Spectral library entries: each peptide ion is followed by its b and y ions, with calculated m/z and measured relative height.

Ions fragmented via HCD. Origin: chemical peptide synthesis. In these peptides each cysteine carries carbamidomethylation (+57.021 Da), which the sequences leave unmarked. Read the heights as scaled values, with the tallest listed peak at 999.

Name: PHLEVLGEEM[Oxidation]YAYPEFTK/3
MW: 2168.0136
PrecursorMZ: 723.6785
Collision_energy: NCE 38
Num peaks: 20
147.113 259 y1
235.119 723 b2
248.160 218 y2
311.166 48 y5++
348.203 126 b3
395.229 372 y3
438.235 33 b8++
477.246 375 b4
502.756 40 b9++
524.271 105 y4
576.314 396 b5
621.324 999 y5
689.398 274 b6
746.420 155 b7
784.388 352 y6
855.425 196 y7
875.462 224 b8
1004.505 207 b9
1018.488 123 y8
1151.540 68 b10

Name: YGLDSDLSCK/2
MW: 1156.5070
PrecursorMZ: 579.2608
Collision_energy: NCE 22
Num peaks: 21
147.113 100 y1
221.092 945 b2
307.143 149 y2
334.176 388 b3
355.163 5 y6++
394.175 337 y3
412.676 3 y7++
449.203 436 b4
469.218 434 y8++
497.729 67 y9++
507.260 204 y4
536.235 61 b5
622.286 233 y5
651.262 84 b6
709.319 577 y6
764.346 63 b7
824.345 999 y7
851.378 22 b8
937.430 430 y8
994.451 582 y9
1011.409 20 b9

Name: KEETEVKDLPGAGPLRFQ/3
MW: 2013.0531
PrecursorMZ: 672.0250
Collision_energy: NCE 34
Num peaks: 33
147.076 62 y1
258.145 49 b2
294.145 39 y2
330.695 78 y5++
359.206 28 y6++
387.187 46 b3
423.235 13 y8++
450.246 42 y3
471.761 516 y9++
480.238 223 b8++
488.235 24 b4
536.780 80 b9++
563.330 44 y4
585.817 15 y11++
613.817 10 b11++
617.278 90 b5
649.864 40 y12++
660.383 265 y5
699.399 28 y13++
716.346 181 b6
717.404 446 y6
788.441 218 y7
844.441 60 b7
845.463 619 y8
878.965 47 y16++
934.499 14 b17++
942.516 999 y9
959.468 97 b8
1055.600 88 y10
1072.552 114 b9
1170.627 86 y11
1298.722 24 y12
1397.790 11 y13

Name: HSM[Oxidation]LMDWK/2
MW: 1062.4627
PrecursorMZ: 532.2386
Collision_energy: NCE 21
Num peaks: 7
147.113 100 y1
225.098 162 b2
333.192 999 y2
731.285 978 b6
839.379 217 y6
917.364 93 b7
926.411 361 y7

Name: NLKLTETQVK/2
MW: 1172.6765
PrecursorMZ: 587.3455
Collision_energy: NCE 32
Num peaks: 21
147.113 202 y1
228.134 226 b2
246.181 137 y2
356.229 97 b3
374.240 46 y3
400.729 23 b7++
409.735 14 y7++
469.313 207 b4
473.782 577 y8++
475.287 192 y4
514.293 6 b9++
530.324 109 y9++
604.330 113 y5
699.404 55 b6
705.378 647 y6
800.451 147 b7
818.462 999 y7
928.510 82 b8
946.557 506 y8
1027.578 31 b9
1059.641 12 y9

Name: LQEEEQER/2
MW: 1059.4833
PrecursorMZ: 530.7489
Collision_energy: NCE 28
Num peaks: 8
175.119 155 y1
242.150 365 b2
371.193 50 b3
432.220 46 y3
474.207 200 y7++
561.263 64 y4
690.305 264 y5
819.348 999 y6

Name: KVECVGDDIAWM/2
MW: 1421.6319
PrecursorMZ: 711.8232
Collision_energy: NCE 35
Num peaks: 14
150.058 416 y1
228.171 50 b2
336.138 818 y2
357.213 107 b3
407.175 37 y3
452.197 59 b8++
517.244 118 b4
616.312 208 b5
637.298 24 b11++
673.334 53 b6
788.361 185 b7
903.388 791 b8
1016.472 340 b9
1087.509 999 b10

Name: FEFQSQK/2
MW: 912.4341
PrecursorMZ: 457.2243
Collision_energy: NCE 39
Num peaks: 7
147.113 467 y1
275.171 217 y2
277.118 505 b2
362.203 999 y3
490.262 203 y4
637.330 668 y5
766.373 212 y6

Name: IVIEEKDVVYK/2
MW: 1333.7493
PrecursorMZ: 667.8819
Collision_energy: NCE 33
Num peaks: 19
147.113 464 y1
213.160 999 b2
310.176 587 y2
326.244 72 b3
409.245 176 y3
455.286 69 b4
505.264 75 y8++
508.313 261 y4
561.806 657 y9++
611.340 234 y10++
623.340 189 y5
751.435 154 y6
827.451 157 b7
880.477 355 y7
926.519 200 b8
1009.520 813 y8
1025.588 116 b9
1122.604 705 y9
1221.672 106 y10

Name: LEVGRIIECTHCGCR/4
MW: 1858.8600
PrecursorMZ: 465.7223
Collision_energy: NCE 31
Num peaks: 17
175.119 123 y1
243.134 196 b2
345.134 120 y5++
392.171 139 y3
395.658 36 y6++
475.673 46 y7++
506.896 167 y12+++
539.918 999 y13+++
552.202 377 y4
555.325 16 b5
582.933 661 y14+++
653.279 17 y10++
668.409 72 b6
689.261 196 y5
759.840 45 y12++
790.308 44 y6
950.339 21 y7